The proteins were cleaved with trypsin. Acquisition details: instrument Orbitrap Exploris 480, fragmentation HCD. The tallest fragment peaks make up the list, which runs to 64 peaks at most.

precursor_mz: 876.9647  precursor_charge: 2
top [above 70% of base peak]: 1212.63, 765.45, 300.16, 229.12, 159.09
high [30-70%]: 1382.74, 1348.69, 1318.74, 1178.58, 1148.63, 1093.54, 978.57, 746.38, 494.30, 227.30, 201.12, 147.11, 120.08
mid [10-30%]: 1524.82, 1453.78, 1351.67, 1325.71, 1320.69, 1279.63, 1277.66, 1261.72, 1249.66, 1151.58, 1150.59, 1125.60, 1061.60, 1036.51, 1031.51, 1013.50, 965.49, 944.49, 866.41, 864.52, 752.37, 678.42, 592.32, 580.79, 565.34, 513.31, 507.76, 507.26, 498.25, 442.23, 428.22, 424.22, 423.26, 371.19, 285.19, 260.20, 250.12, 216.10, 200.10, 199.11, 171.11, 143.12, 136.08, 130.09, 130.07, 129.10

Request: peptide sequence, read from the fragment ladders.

The precursor has m/z 876.9647 and charge 2+, which gives a neutral mass of 1751.915 Da.

y ions in order from the C-terminus, measured from water plus a proton (19.018):
y1 147.11: +128.09 = K
y2 260.20: +113.09 = L/I
y3 423.26: +163.06 = Y
y4 494.30: +71.04 = A
y5 565.34: +71.04 = A
y6 678.42: +113.08 = L/I
y7 765.45: +87.03 = S
y8 864.52: +99.07 = V
y9 978.57: +114.05 = N
y10 1125.60: +147.03 = M(+15.99)
y11 1212.63: +87.03 = S
y12 1325.71: +113.08 = L/I
y13 1382.74: +57.03 = G
y14 1453.78: +71.04 = A
y15 1524.82: +71.04 = A
Last y -> MH+ (whole peptide): 228.10 = a gap, perhaps D + L/I, or E + V, or M + P, or N + N

The b series goes from the N-terminus, and its starting value is a proton (1.007):
b2 229.12: +228.11 = a gap, perhaps D + L/I, or E + V, or M + P
b3 300.16: +71.04 = A
b4 371.19: +71.03 = A
b5 428.22: +57.03 = G

That gives {228.11}AAGLSM(+15.99)NVSLAAYLK; these steps do not settle the rest. Mass does not tell L from I, so L stands for either.

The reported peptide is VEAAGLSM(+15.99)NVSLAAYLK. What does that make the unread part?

- VE: calculated 228.111, observed 228.11
The whole peptide comes to 1751.913 Da, against 1751.915 measured.

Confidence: almost certain
What each peak is: 147.11 -> y1 | 260.20 -> y2 | 423.26 -> y3 | 494.30 -> y4 | 565.34 -> y5 | 678.42 -> y6 | 765.45 -> y7 | 864.52 -> y8 | 978.57 -> y9 | 1125.60 -> y10 | 1212.63 -> y11 | 1325.71 -> y12 | 1382.74 -> y13 | 1453.78 -> y14 | 1524.82 -> y15 | 229.12 -> b2 | 300.16 -> b3 | 371.19 -> b4 | 428.22 -> b5 | 129.10 -> y1-H2O | 130.09 -> y1-NH3 | 1061.60 -> y10-CH4SO | 1148.63 -> y11-CH4SO | 1261.72 -> y12-CH4SO | 1318.74 -> y13-CH4SO | 201.12 -> a2 | 143.12 -> GL-CO internal | 171.11 -> GL internal | 200.10 -> AAG internal | 136.08 -> immonium Y